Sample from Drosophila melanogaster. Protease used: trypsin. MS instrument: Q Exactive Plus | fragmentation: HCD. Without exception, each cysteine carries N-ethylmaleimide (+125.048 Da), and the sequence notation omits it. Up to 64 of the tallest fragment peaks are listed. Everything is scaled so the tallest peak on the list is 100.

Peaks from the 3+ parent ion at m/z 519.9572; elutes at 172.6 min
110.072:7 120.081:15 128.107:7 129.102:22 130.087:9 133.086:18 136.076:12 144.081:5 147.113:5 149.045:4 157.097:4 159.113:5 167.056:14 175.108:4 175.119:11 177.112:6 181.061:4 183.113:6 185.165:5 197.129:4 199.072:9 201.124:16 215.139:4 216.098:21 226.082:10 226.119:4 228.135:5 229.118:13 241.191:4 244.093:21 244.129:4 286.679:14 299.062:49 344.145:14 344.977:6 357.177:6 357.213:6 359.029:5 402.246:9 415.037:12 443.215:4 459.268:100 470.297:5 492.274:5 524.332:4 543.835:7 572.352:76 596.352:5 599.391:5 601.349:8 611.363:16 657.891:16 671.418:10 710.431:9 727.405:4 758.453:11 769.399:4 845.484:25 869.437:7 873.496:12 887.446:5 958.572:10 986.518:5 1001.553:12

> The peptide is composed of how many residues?
14 amino acid residues.

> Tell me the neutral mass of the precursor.
Result 1556.850 Da; calc: (m/z − 1.00728) × 3.

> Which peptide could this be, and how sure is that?
NELDKLSSVIGNIR
Est. probability: 0.99
Not ruled out: none found

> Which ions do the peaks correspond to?
y1 175.119 | internal LS-H2O 183.113 | internal LS 201.124 | a2 216.098 | b2-H2O 226.082 | internal NI 228.135 | internal LD 229.118 | b2 244.093 | internal DK 244.129 | y5²⁺ 286.679 | b3 357.177 | internal LDK 357.213 | y3 402.246 | y4 459.268 | internal LDKL 470.297 | y10²⁺ 543.835 | y5 572.352 | y11²⁺ 601.349 | y12²⁺ 657.891 | y6 671.418 | y7 758.453 | y8 845.484 | b8-H2O 869.437 | b8 887.446 | y9 958.572 | b9 986.518

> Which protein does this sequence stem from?
Nucleoporin Ndc1 (Ndc1, Q9VCG4), residues 517 to 530.